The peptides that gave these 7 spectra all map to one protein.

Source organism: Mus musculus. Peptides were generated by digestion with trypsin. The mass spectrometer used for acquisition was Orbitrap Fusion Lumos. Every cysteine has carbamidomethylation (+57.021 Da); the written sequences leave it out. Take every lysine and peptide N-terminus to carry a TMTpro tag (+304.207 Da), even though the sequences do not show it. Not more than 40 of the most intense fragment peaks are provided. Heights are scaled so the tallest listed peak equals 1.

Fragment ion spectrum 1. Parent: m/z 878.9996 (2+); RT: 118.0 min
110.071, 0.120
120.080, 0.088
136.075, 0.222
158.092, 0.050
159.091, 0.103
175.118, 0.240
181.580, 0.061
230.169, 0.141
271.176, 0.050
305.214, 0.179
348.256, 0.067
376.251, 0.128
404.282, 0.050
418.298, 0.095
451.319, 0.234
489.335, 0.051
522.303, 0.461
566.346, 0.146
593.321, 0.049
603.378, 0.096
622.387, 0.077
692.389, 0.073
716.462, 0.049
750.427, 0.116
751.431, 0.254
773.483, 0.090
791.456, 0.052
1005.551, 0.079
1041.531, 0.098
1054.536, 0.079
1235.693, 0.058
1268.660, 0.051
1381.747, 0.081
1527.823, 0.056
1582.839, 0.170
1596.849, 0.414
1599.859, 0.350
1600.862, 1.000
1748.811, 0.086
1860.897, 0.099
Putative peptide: ALNLGYALDYALR (confident)
Fragment matches:
110.071, 0.120 (?)
120.080, 0.088 (?)
136.075, 0.222 (Imm-Y)
158.092, 0.050 (y1-NH3)
159.091, 0.103 (?)
175.118, 0.240 (y1)
181.580, 0.061 (?)
230.169, 0.141 (?)
271.176, 0.050 (y2-NH3)
305.214, 0.179 (cleaved tag)
348.256, 0.067 (a1)
376.251, 0.128 (b1)
404.282, 0.050 (?)
418.298, 0.095 (?)
451.319, 0.234 (?)
489.335, 0.051 (b2)
522.303, 0.461 (y4)
566.346, 0.146 (?)
593.321, 0.049 (?)
603.378, 0.096 (b3)
622.387, 0.077 (?)
692.389, 0.073 (?)
716.462, 0.049 (b4)
750.427, 0.116 (?)
751.431, 0.254 (?)
773.483, 0.090 (b5)
791.456, 0.052 (?)
1005.551, 0.079 (?)
1041.531, 0.098 (y9)
1054.536, 0.079 (?)
1235.693, 0.058 (b9)
1268.660, 0.051 (y11)
1381.747, 0.081 (y12)
1527.823, 0.056 (?)
1582.839, 0.170 (?)
1596.849, 0.414 (?)
1599.859, 0.350 (?)
1600.862, 1.000 (?)
1748.811, 0.086 (?)
1860.897, 0.099 (?)

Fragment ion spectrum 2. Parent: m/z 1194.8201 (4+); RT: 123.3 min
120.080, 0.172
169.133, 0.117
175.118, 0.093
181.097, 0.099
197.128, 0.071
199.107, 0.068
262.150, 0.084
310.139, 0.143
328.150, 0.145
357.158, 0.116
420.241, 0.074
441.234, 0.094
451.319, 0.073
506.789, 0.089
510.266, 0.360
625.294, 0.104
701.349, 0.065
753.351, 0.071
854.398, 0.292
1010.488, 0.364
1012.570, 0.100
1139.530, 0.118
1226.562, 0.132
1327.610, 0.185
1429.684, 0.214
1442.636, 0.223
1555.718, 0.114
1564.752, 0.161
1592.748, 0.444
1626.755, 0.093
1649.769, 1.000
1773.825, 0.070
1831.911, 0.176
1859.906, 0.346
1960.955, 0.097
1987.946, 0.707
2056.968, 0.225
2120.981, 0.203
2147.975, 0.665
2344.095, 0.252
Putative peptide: DKCPCCYGPLECPVFPTELAFALDTSEGVTQDTFSR (confident)
Fragment matches:
120.080, 0.172 (Imm-F)
169.133, 0.117 (int PV-CO)
175.118, 0.093 (y1)
181.097, 0.099 (int PT-H2O)
197.128, 0.071 (int PV)
199.107, 0.068 (int PT)
262.150, 0.084 (y2)
310.139, 0.143 (int PTE-H2O)
328.150, 0.145 (int PTE)
357.158, 0.116 (int CPV)
420.241, 0.074 (b1)
441.234, 0.094 (int PTEL)
451.319, 0.073 (?)
506.789, 0.089 (b3++)
510.266, 0.360 (y4)
625.294, 0.104 (y5)
701.349, 0.065 (?)
753.351, 0.071 (y6)
854.398, 0.292 (y7)
1010.488, 0.364 (y9)
1012.570, 0.100 (b3)
1139.530, 0.118 (y10)
1226.562, 0.132 (y11)
1327.610, 0.185 (y12)
1429.684, 0.214 (b6)
1442.636, 0.223 (y13)
1555.718, 0.114 (y14)
1564.752, 0.161 (a7)
1592.748, 0.444 (b7)
1626.755, 0.093 (y15)
1649.769, 1.000 (b8)
1773.825, 0.070 (y16)
1831.911, 0.176 (a10)
1859.906, 0.346 (b10)
1960.955, 0.097 (?)
1987.946, 0.707 (?)
2056.968, 0.225 (?)
2120.981, 0.203 (?)
2147.975, 0.665 (?)
2344.095, 0.252 (?)

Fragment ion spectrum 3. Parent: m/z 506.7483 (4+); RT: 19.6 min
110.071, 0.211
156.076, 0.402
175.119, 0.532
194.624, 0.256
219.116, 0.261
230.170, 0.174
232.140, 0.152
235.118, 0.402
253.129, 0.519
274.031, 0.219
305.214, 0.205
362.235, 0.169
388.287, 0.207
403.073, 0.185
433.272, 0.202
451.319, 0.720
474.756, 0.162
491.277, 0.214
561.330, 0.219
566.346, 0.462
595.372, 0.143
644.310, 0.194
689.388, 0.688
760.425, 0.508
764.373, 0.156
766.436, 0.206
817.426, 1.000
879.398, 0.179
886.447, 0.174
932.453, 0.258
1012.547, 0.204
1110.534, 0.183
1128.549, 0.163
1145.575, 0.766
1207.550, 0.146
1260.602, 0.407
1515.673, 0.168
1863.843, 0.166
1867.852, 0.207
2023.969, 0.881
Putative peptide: GETGDDGRDGVGSEGRR (confident)
Fragment matches:
110.071, 0.211 (?)
156.076, 0.402 (?)
175.119, 0.532 (y1)
194.624, 0.256 (y3++)
219.116, 0.261 (?)
230.170, 0.174 (?)
232.140, 0.152 (?)
235.118, 0.402 (?)
253.129, 0.519 (?)
274.031, 0.219 (?)
305.214, 0.205 (cleaved tag)
362.235, 0.169 (b1)
388.287, 0.207 (?)
403.073, 0.185 (?)
433.272, 0.202 (?)
451.319, 0.720 (?)
474.756, 0.162 (?)
491.277, 0.214 (b2)
561.330, 0.219 (?)
566.346, 0.462 (?)
595.372, 0.143 (?)
644.310, 0.194 (y6-NH3)
689.388, 0.688 (?)
760.425, 0.508 (?)
764.373, 0.156 (b5)
766.436, 0.206 (?)
817.426, 1.000 (y8)
879.398, 0.179 (b6)
886.447, 0.174 (?)
932.453, 0.258 (y9)
1012.547, 0.204 (?)
1110.534, 0.183 (?)
1128.549, 0.163 (y11-NH3)
1145.575, 0.766 (y11)
1207.550, 0.146 (b9)
1260.602, 0.407 (y12)
1515.673, 0.168 (y15-H2O)
1863.843, 0.166 (?)
1867.852, 0.207 (?)
2023.969, 0.881 (precursor)

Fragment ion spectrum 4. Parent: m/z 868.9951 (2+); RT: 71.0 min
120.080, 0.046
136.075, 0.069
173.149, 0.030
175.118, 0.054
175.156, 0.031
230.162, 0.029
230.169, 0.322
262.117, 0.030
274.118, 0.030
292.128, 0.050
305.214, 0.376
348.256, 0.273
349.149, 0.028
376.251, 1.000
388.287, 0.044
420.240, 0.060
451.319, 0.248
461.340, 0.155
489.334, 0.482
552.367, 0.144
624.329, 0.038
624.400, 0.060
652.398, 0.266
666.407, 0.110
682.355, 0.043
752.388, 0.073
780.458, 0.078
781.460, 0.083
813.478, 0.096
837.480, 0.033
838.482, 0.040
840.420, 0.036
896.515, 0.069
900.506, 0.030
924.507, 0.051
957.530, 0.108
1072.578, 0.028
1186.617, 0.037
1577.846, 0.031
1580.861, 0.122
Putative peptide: AIYQGSFNTK (confident)
Fragment matches:
120.080, 0.046 (Imm-F)
136.075, 0.069 (Imm-Y)
173.149, 0.030 (?)
175.118, 0.054 (?)
175.156, 0.031 (?)
230.162, 0.029 (?)
230.169, 0.322 (?)
262.117, 0.030 (int FN)
274.118, 0.030 (?)
292.128, 0.050 (int YQ)
305.214, 0.376 (cleaved tag)
348.256, 0.273 (a1)
349.149, 0.028 (int YQG)
376.251, 1.000 (b1)
388.287, 0.044 (?)
420.240, 0.060 (?)
451.319, 0.248 (y1)
461.340, 0.155 (a2)
489.334, 0.482 (b2)
552.367, 0.144 (y2)
624.329, 0.038 (?)
624.400, 0.060 (a3)
652.398, 0.266 (b3)
666.407, 0.110 (y3)
682.355, 0.043 (?)
752.388, 0.073 (?)
780.458, 0.078 (b4)
781.460, 0.083 (?)
813.478, 0.096 (y4)
837.480, 0.033 (b5)
838.482, 0.040 (?)
840.420, 0.036 (?)
896.515, 0.069 (a6)
900.506, 0.030 (y5)
924.507, 0.051 (b6)
957.530, 0.108 (y6)
1072.578, 0.028 (?)
1186.617, 0.037 (?)
1577.846, 0.031 (?)
1580.861, 0.122 (?)

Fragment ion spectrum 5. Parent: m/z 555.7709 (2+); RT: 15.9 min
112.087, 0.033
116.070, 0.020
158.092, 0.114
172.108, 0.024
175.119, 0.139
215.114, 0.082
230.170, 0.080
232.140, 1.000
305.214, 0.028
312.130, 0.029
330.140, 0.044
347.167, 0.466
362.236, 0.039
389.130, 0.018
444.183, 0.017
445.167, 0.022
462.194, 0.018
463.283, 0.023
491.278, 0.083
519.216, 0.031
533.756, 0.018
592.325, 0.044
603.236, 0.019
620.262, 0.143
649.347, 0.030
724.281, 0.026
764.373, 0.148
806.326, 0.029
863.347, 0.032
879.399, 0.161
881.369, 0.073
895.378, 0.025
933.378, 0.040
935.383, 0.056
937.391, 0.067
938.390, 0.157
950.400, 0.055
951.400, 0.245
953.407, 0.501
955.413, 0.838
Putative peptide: GETGDDGR (confident)
Fragment matches:
112.087, 0.033 (Imm-R-NH3)
116.070, 0.020 (?)
158.092, 0.114 (y1-NH3)
172.108, 0.024 (?)
175.119, 0.139 (y1)
215.114, 0.082 (y2-NH3)
230.170, 0.080 (?)
232.140, 1.000 (y2)
305.214, 0.028 (cleaved tag)
312.130, 0.029 (?)
330.140, 0.044 (y3-NH3)
347.167, 0.466 (y3)
362.236, 0.039 (b1)
389.130, 0.018 (int TGDD)
444.183, 0.017 (y4-H2O)
445.167, 0.022 (y4-NH3)
462.194, 0.018 (y4)
463.283, 0.023 (a2)
491.278, 0.083 (b2)
519.216, 0.031 (y5)
533.756, 0.018 (?)
592.325, 0.044 (b3)
603.236, 0.019 (y6-NH3)
620.262, 0.143 (y6)
649.347, 0.030 (b4)
724.281, 0.026 (?)
764.373, 0.148 (b5)
806.326, 0.029 (?)
863.347, 0.032 (?)
879.399, 0.161 (b6)
881.369, 0.073 (?)
895.378, 0.025 (?)
933.378, 0.040 (?)
935.383, 0.056 (?)
937.391, 0.067 (?)
938.390, 0.157 (?)
950.400, 0.055 (?)
951.400, 0.245 (?)
953.407, 0.501 (?)
955.413, 0.838 (?)

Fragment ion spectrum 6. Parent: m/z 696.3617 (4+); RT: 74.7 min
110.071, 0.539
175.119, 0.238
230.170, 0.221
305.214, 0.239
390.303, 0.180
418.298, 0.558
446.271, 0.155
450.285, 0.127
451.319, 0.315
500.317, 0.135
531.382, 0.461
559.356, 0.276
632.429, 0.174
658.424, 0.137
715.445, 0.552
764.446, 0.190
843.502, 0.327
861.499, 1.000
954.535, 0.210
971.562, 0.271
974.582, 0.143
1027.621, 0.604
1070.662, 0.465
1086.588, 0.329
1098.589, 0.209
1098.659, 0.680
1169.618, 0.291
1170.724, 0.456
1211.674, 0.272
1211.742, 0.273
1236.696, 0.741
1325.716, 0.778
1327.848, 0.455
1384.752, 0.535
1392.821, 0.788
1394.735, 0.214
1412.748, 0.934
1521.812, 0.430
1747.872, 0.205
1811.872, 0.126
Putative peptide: TRPEFYLNSHM(ox)DQQGVISAIR (confident)
Fragment matches:
110.071, 0.539 (Imm-H)
175.119, 0.238 (y1)
230.170, 0.221 (?)
305.214, 0.239 (cleaved tag)
390.303, 0.180 (?)
418.298, 0.558 (?)
446.271, 0.155 (y4)
450.285, 0.127 (?)
451.319, 0.315 (?)
500.317, 0.135 (?)
531.382, 0.461 (?)
559.356, 0.276 (y5)
632.429, 0.174 (?)
658.424, 0.137 (y6)
715.445, 0.552 (y7)
764.446, 0.190 (?)
843.502, 0.327 (y8)
861.499, 1.000 (?)
954.535, 0.210 (y9-NH3)
971.562, 0.271 (y9)
974.582, 0.143 (?)
1027.621, 0.604 (?)
1070.662, 0.465 (?)
1086.588, 0.329 (y10)
1098.589, 0.209 (b6)
1098.659, 0.680 (?)
1169.618, 0.291 (y11-CH4SO)
1170.724, 0.456 (?)
1211.674, 0.272 (b7)
1211.742, 0.273 (?)
1236.696, 0.741 (?)
1325.716, 0.778 (b8)
1327.848, 0.455 (?)
1384.752, 0.535 (a9)
1392.821, 0.788 (?)
1394.735, 0.214 (b9-H2O)
1412.748, 0.934 (b9)
1521.812, 0.430 (?)
1747.872, 0.205 (b12-CH4SO)
1811.872, 0.126 (b12)

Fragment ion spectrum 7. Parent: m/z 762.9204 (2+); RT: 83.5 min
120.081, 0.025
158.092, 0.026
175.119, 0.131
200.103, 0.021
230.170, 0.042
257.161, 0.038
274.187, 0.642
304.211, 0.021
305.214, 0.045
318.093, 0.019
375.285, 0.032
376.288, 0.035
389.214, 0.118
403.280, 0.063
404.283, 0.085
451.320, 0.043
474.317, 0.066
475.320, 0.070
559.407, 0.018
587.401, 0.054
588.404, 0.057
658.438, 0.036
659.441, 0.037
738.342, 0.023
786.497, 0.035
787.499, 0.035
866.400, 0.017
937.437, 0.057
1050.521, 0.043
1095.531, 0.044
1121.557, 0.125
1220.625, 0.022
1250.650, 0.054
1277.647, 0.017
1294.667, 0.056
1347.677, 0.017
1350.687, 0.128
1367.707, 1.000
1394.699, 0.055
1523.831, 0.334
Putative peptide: VAIAQFSDDVR (confident)
Fragment matches:
120.081, 0.025 (Imm-F)
158.092, 0.026 (y1-NH3)
175.119, 0.131 (y1)
200.103, 0.021 (int AQ)
230.170, 0.042 (?)
257.161, 0.038 (y2-NH3)
274.187, 0.642 (y2)
304.211, 0.021 (?)
305.214, 0.045 (cleaved tag)
318.093, 0.019 (int SDD)
375.285, 0.032 (?)
376.288, 0.035 (a1)
389.214, 0.118 (y3)
403.280, 0.063 (?)
404.283, 0.085 (b1)
451.320, 0.043 (?)
474.317, 0.066 (?)
475.320, 0.070 (b2)
559.407, 0.018 (?)
587.401, 0.054 (?)
588.404, 0.057 (b3)
658.438, 0.036 (?)
659.441, 0.037 (b4)
738.342, 0.023 (y6)
786.497, 0.035 (?)
787.499, 0.035 (b5)
866.400, 0.017 (y7)
937.437, 0.057 (y8)
1050.521, 0.043 (y9)
1095.531, 0.044 (?)
1121.557, 0.125 (y10)
1220.625, 0.022 (?)
1250.650, 0.054 (?)
1277.647, 0.017 (?)
1294.667, 0.056 (?)
1347.677, 0.017 (?)
1350.687, 0.128 (?)
1367.707, 1.000 (?)
1394.699, 0.055 (?)
1523.831, 0.334 (?)

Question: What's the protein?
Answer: Collagen alpha-3(VI) chain (Col6a3, E9PWQ3).